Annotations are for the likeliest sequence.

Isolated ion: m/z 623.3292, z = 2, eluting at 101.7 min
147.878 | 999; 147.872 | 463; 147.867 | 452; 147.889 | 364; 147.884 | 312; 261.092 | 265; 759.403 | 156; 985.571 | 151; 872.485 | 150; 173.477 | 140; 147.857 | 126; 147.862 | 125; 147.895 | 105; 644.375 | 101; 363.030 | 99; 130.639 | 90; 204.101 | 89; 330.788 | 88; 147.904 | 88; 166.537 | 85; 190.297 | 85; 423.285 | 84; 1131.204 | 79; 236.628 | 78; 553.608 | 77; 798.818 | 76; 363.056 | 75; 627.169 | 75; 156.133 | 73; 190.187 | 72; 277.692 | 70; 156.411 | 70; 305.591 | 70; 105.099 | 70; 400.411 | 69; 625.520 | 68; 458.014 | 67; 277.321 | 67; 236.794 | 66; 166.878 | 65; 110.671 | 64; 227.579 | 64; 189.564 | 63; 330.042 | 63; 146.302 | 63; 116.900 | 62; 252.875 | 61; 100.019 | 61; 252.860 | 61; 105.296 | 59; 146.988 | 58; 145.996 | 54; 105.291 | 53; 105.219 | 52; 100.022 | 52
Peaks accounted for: b2 261.092, y6 759.403, y8 985.571, y7 872.485, y5 644.375
Rank 1: MELLDLLENR
Probability correct: 90%
Close rivals: none close
Observed mass: 1244.644 Da

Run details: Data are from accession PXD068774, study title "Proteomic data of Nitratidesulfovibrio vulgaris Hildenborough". Material from Nitratidesulfovibrio vulgaris str. Hildenborough was analysed. The sample: strain: Hildenborough DSM 644; material: whole cell pellet; treatment: no sulfamethoxazole; dose: 0 µM; medium: hydrogen, acetate, sulfate; time: day 31, late stationary phase; extract: tryptic digest of crude extract. For digestion, trypsin was used. MS/MS on Orbitrap Fusion, fragmentation by HCD.